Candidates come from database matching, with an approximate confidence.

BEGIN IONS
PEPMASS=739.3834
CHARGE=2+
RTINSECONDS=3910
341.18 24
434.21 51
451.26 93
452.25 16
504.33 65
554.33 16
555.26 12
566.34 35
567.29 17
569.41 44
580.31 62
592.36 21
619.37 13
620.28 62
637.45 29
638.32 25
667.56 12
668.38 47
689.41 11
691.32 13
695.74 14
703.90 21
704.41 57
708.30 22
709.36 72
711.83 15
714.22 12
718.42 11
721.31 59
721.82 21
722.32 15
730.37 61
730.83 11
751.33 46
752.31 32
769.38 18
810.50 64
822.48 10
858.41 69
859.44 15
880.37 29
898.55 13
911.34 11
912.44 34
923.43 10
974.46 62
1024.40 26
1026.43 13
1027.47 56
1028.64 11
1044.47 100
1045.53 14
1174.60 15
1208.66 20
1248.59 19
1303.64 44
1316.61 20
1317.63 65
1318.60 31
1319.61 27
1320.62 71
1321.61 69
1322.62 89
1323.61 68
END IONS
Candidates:
1. (+304.21)-EWPGAELSER: firm
Calculated monoisotopic mass: 1476.7533 Da | Precursor error: -0.7 ppm | Matched intensity: 30% | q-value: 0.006 | Taxon: Streptomyces formicae | Precursor neutral mass: 1476.752 Da
Fragment annotation:
434.21	b1
504.33	y4
592.36	a2
620.28	b2
689.41	a3
704.41	y6
730.37	precursor-H2O 2+
858.41	y8
859.44	y8 isotope
974.46	b6
1026.43	y9-H2O
1044.47	y9
1045.53	y9 isotope
1174.60	b8
1303.64	b9

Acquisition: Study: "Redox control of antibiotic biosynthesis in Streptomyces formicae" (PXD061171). The origin of the sample is Streptomyces formicae. Recorded for this sample: material: whole-cell biomass; medium: SFM agar; time: 5 days growth. Digestion was done with trypsin. Acquired on Orbitrap Eclipse with CID. MS2 resolution: low (0.5 m/z tolerance).